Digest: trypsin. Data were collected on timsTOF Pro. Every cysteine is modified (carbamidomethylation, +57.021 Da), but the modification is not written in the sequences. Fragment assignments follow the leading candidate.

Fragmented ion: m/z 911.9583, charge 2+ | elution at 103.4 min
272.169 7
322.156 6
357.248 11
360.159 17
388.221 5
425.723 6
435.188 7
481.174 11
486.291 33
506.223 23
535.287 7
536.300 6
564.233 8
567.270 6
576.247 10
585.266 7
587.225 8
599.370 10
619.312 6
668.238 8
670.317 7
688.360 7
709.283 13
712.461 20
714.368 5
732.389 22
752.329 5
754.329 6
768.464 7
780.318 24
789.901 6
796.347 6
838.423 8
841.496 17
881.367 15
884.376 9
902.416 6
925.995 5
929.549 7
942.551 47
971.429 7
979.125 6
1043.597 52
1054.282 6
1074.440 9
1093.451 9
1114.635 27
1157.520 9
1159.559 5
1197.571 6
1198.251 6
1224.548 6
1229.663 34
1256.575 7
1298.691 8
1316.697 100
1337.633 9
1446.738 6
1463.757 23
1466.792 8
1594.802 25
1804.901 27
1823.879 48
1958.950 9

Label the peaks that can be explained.
y12 1316.70
y9 1043.60
y8 942.55
y11 1229.66
y4 486.29
y10 1114.64
y14 1594.80
b7 780.32
y13 1463.76
y13^2 732.39
y6 712.46
y7 841.50
b3 360.16
b8 881.37
b6 709.28
y3 357.25
int MFSD 481.17
y5 599.37
b5-H2O 576.25
b10-H2O 1093.45
b12 1337.63
y12-H2O 1298.69
y13-NH3 1446.74
b11 1224.55
a7 752.33

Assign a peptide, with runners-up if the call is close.
DLMFSDATTELIELPK, near certain, 99%